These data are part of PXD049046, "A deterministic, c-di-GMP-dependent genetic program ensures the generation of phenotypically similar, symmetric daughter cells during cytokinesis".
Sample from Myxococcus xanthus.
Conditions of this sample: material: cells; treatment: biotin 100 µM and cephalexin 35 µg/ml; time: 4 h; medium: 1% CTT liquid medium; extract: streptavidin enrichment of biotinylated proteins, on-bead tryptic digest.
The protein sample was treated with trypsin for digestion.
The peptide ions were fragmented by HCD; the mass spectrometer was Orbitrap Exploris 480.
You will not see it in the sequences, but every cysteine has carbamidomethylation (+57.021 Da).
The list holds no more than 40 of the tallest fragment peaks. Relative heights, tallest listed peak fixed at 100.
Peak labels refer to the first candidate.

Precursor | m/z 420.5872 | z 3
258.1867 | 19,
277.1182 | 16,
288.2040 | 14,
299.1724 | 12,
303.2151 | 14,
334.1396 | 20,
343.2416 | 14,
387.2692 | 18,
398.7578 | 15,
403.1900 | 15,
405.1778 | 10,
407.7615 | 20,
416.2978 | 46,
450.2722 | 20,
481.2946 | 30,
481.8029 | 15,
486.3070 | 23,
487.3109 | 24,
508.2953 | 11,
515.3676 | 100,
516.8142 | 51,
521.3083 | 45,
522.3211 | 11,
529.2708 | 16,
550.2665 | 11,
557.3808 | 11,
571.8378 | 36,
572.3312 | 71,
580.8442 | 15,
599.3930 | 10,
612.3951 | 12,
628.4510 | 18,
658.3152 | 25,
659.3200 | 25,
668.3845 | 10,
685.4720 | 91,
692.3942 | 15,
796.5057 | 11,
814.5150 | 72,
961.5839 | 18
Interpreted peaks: 303.2151 y2, 416.2978 y3, 515.3676 y4, 258.1867 y4++, 628.4510 y5, 685.4720 y6, 343.2416 y6++, 814.5150 y7, 407.7615 y7++, 961.5839 y8, 481.2946 y8++, 516.8142 y9++, 580.8442 y10++, 299.1724 b3, 796.5057 y7-H2O, 398.7578 y7-H2O++, 571.8378 y10-H2O++, 572.3312 y10-NH3++, 277.1182 internal-FE, 334.1396 internal-FEG, 405.1778 internal-AFEG
ID: VQAFEGIVIRK 99%
PTMs: none
Chemical formula: C58H98N16O15
Calculated mass: 1258.7398 Da
Precursor error: +0.0 ppm
Share of listed intensity explained: 68%
Cleavages seen: 9 of 10
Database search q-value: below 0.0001
Species: Myxococcus xanthus
Precursor neutral mass: 1258.740 Da
Order taken from the database: R10-K11